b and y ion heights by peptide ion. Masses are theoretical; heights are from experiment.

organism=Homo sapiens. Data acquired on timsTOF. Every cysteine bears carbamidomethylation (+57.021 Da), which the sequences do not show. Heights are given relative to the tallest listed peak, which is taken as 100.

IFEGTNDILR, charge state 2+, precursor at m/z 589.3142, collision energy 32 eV
261.16,9.3% <b2>;288.20,7.5% <y2>;390.20,11.4% <b3>;401.29,6.4% <y3>;447.22,7.0% <b4>;516.31,20.0% <y4>;548.27,6.6% <b5>;630.36,25.3% <y5>;731.40,15.2% <y6>;777.34,8.1% <b7>
788.43,81.7% <y7>;890.43,6.2% <b8>;917.47,100.0% <y8>;1064.54,16.1% <y9>

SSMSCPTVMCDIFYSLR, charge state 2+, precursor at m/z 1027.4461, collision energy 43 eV
306.11,60.3% <b3>;375.24,46.2% <y3>;393.14,42.4% <b4>;538.30,59.2% <y4>;553.17,100.0% <b5>;650.23,51.1% <b6>;685.37,51.1% <y5>;751.27,32.1% <b7>;798.45,27.7% <y6>;850.34,31.5% <b8>
913.48,65.2% <y7>;981.38,33.7% <b9>;1073.51,40.8% <y8>;1141.41,28.3% <b10>;1204.55,33.7% <y9>;1303.62,37.5% <y10>;1369.53,22.8% <b12>;1501.72,26.1% <y12>;1516.59,18.5% <b13>

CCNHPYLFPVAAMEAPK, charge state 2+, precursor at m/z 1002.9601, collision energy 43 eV
244.17,97.9% <y2>;435.11,81.6% <b3>;572.17,55.1% <b4>;646.32,91.8% <y6>;832.29,77.5% <b6>;913.48,44.9% <y9>;945.37,100.0% <b7>;1060.55,53.1% <y10>;1173.63,72.5% <y11>;1336.70,80.6% <y12>
1690.72,57.1% <b14>